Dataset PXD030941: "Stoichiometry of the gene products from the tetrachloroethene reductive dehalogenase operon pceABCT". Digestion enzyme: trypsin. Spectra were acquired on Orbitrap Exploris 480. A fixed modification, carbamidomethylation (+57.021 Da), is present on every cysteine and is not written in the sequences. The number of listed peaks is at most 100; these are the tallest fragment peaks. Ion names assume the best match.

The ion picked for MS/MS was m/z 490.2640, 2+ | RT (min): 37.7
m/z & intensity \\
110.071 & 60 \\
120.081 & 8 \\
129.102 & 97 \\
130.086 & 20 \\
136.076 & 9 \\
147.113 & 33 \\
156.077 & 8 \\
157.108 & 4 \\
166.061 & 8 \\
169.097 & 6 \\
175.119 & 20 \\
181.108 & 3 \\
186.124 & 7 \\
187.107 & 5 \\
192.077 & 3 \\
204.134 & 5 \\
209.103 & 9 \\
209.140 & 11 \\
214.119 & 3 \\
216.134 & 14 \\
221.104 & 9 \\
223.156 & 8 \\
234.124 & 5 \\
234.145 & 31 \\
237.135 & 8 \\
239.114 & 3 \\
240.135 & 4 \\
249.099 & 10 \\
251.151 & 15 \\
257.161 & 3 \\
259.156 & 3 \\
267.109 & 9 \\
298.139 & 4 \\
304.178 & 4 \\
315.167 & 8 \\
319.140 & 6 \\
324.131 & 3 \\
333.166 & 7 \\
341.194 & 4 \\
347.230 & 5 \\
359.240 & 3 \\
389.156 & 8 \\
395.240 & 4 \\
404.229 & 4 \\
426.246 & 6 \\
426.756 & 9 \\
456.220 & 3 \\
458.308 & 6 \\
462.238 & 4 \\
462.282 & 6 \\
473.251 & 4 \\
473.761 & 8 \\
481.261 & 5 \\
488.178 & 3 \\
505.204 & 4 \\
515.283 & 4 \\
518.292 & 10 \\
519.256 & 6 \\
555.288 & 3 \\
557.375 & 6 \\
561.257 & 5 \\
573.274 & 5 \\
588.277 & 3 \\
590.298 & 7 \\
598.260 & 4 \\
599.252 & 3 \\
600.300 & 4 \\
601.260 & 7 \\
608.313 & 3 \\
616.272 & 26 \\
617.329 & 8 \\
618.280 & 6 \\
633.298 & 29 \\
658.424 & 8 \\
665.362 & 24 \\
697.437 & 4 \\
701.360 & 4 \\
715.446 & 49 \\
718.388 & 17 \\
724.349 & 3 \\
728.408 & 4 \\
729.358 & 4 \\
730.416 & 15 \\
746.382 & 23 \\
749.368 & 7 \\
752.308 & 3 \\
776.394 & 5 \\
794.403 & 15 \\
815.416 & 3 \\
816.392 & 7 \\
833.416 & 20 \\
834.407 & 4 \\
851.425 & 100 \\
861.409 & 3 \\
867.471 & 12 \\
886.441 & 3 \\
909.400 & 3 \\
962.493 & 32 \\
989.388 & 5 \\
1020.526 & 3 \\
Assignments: y1 at 147.113, y2 at 234.145, y3 at 347.230, y5 at 518.292, y6 at 665.362, y7 at 794.403, y8 at 851.425, b2 at 186.124, b3 at 315.167, b4 at 462.238, b5 at 519.256, b6 at 633.298, b7 at 746.382, b8 at 833.416, y1-H2O at 129.102, y1-NH3 at 130.086, y2-H2O at 216.134, y7-H2O at 776.394, b2-NH3 at 169.097, b3-NH3 at 298.139, b6-NH3 at 616.272, b7-NH3 at 729.358, b8-NH3 at 816.392, a7 at 718.388, precursor-H2O²⁺ at 481.261, int. FGN at 319.140, imm F at 120.081
Call: KGEFGNISK
Reliability: 0.99
Modifications: none
Formula: C43H70N12O14
Theoretical neutral mass: 978.5134 Da
Share of listed intensity explained: 49%
Bonds covered: 8 of 8
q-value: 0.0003
Stretches of unproven order: none